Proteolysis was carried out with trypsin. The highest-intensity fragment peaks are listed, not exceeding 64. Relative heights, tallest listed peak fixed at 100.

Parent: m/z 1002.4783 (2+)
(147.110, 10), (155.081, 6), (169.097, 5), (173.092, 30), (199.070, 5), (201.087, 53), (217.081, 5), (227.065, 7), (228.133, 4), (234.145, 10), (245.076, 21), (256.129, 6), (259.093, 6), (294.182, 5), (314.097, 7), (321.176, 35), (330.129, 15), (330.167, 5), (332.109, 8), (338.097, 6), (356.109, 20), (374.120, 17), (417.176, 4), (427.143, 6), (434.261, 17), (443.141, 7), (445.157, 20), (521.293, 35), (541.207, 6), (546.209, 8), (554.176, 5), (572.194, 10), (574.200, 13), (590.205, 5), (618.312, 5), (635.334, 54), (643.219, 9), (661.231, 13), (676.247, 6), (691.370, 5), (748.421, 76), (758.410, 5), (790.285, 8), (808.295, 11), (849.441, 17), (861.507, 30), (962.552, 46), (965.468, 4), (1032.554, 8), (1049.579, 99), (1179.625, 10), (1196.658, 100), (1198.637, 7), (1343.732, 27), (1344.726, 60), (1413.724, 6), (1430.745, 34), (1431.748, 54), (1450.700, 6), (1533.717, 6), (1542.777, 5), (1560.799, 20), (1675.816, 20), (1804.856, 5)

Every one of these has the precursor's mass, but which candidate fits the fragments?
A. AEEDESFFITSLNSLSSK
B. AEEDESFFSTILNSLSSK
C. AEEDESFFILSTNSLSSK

It is B, AEEDESFFSTILNSLSSK.

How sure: very high, 99%
Fragment annotation: y1 at 147.110 | a2 at 173.092 | ES-H2O internal at 199.070 | b2 at 201.087 | ES internal at 217.081 | ED-H2O internal at 227.065 | LN internal at 228.133 | y2 at 234.145 | ED internal at 245.076 | EE internal at 259.093 | DES-H2O internal at 314.097 | y3 at 321.176 | b3 at 330.129 | DES internal at 332.109 | EED-H2O internal at 356.109 | EED internal at 374.120 | b4-H2O at 427.143 | y4 at 434.261 | b4 at 445.157 | y5 at 521.293 | b5 at 574.200 | y6-NH3 at 618.312 | y6 at 635.334 | b6-H2O at 643.219 | b6 at 661.231 | y7 at 748.421 | b7-H2O at 790.285 | b7 at 808.295 | y8 at 861.507 | y9 at 962.552 | y10-NH3 at 1032.554 | y10 at 1049.579 | y11-NH3 at 1179.625 | y11 at 1196.658 | y12 at 1343.732 | y13-NH3 at 1413.724 | y13 at 1430.745 | y13 M+1 at 1431.748 | y14-NH3 at 1542.777